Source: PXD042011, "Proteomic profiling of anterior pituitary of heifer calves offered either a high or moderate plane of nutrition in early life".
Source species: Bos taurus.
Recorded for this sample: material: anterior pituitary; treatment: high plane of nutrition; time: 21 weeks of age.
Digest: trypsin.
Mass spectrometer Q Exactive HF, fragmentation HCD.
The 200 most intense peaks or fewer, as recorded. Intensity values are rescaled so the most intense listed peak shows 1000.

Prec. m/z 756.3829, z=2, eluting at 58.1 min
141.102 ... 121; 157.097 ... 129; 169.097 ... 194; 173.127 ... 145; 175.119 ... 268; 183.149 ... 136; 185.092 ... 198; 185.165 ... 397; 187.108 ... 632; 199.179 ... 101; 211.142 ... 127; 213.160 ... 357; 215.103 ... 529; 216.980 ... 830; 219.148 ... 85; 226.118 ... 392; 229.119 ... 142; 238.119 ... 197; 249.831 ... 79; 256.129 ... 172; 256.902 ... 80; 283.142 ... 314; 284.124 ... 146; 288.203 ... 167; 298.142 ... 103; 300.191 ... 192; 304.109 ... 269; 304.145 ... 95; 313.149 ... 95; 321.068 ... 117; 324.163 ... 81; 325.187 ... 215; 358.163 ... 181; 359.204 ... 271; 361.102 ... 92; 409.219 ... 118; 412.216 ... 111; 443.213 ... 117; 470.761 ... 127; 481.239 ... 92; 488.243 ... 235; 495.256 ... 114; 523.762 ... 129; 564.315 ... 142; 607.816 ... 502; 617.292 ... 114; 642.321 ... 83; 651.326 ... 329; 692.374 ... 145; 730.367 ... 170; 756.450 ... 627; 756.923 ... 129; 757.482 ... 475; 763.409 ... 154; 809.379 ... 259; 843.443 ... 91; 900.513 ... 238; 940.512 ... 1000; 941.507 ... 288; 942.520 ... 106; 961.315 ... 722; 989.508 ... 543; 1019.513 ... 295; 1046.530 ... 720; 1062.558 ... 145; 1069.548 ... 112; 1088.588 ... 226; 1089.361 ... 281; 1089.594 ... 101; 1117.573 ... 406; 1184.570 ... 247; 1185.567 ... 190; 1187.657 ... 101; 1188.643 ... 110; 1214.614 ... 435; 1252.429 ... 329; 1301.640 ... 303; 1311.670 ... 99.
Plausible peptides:
* DVIDEPILEEPSR [very strong, 99%]
Formula: C65H106N16O25
Calculated monoisotopic mass: 1510.7515 Da
Bonds covered: 10 of 12
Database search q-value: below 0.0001
Source protein: Double-strand-break repair protein rad21 homolog (RAD21, Q3SWX9)
Species: Bos taurus
Precursor neutral mass: 1510.751 Da
Stretches of unproven order: D1-V2, P11-S12
Peak labels: y1 = 175.119, a2 = 187.108, b2 = 215.103, a3 = 300.191, internal IDE = 358.163, y3 = 359.204, b4 = 443.213, y8 2+ = 470.761, y4 = 488.243, y5 = 617.292, y6 = 730.367, y7 = 843.443, y8 = 940.512, y8 iso1 = 941.507, y9 = 1069.548, y10 = 1184.570, y10 iso1 = 1185.567